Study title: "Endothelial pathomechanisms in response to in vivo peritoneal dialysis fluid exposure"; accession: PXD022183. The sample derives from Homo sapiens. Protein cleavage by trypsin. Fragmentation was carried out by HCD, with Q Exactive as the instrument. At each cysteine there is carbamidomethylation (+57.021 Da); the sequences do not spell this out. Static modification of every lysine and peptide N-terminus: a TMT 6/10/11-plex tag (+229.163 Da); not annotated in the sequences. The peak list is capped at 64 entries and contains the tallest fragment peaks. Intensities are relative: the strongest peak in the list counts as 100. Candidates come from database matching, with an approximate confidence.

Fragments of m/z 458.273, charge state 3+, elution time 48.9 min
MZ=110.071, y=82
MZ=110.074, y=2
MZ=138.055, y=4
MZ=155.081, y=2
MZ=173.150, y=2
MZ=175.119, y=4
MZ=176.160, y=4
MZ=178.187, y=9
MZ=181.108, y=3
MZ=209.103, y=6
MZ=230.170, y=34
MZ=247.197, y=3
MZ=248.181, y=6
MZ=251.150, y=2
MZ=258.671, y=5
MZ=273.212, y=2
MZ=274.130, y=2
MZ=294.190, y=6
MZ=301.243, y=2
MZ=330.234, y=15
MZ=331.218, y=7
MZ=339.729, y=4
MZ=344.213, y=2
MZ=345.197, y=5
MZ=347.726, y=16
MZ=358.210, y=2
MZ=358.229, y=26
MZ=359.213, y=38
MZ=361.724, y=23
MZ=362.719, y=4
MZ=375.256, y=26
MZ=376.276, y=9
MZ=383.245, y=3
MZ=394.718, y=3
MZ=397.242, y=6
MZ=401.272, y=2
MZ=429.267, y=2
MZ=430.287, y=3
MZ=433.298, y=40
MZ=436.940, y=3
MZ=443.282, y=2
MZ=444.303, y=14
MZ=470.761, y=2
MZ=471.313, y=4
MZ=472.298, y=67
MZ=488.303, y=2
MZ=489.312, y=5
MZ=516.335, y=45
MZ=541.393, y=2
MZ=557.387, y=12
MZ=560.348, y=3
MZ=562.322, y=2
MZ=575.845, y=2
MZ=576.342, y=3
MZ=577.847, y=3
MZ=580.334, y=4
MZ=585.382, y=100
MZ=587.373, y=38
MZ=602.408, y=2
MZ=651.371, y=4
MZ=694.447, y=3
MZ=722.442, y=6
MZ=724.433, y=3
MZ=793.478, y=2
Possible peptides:
1) EILHAM(ox)GK | near certain
Modifications: oxidation on M6
Molecular formula: C55[13C]8H107N13[15N]2O16S
Theoretical neutral mass: 1371.7950 Da
Backbone bonds with an ion: 7 of 7
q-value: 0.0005
Protein: Amine oxidase [flavin-containing] B (MAOB, P27338)
Residues: 449-456
Species: Homo sapiens
Marked peaks: H immonium 110.071; HA-28 internal 181.108; HA internal 209.103; cleaved tag 230.170; LH internal 251.150; a1 331.218; b1 359.213; b4^2+ 361.724; y5-64^2+ 362.719; y1 376.276; y5^2+ 394.718; b5^2+ 397.242; y2 433.298; p-64^3+ 436.940; a2 444.303; b6^2+ 470.761; b2 472.298; y3-64 516.335; a3 557.387; y3-18 562.322; y3 580.334; b3 585.382; y4-64 587.373; y4 651.371; a4 694.447; b4 722.442; y5-64 724.433; b5 793.478